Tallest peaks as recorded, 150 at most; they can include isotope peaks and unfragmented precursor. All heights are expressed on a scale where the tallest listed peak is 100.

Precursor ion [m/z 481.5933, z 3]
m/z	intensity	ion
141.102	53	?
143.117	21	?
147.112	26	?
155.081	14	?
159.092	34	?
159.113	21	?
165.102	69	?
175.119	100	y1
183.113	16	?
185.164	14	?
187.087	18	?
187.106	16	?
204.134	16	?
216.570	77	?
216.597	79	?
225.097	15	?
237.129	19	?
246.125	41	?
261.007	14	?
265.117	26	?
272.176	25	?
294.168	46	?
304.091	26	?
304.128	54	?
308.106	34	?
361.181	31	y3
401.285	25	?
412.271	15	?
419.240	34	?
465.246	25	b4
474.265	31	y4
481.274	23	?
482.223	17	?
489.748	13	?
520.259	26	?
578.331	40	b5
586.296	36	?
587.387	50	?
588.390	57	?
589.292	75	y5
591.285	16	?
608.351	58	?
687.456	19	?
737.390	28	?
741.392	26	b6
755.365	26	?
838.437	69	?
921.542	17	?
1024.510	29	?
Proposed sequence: HVEVIYIDIADR [firm, 99%]
Formula: C65H103N17O20 | Precursor error: +1.1 ppm | Intensity explained: 20% | Cleavages seen: 7 of 11 | Species: Bos taurus | Stretches of unproven order: H1-V4, A10-D11

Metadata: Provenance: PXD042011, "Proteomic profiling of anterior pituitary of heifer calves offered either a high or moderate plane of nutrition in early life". The analysed material came from Bos taurus. The sample: material: anterior pituitary; time: 21 weeks of age. Enzymatic digestion was performed using trypsin. Fragmentation: HCD; instrument: Q Exactive HF.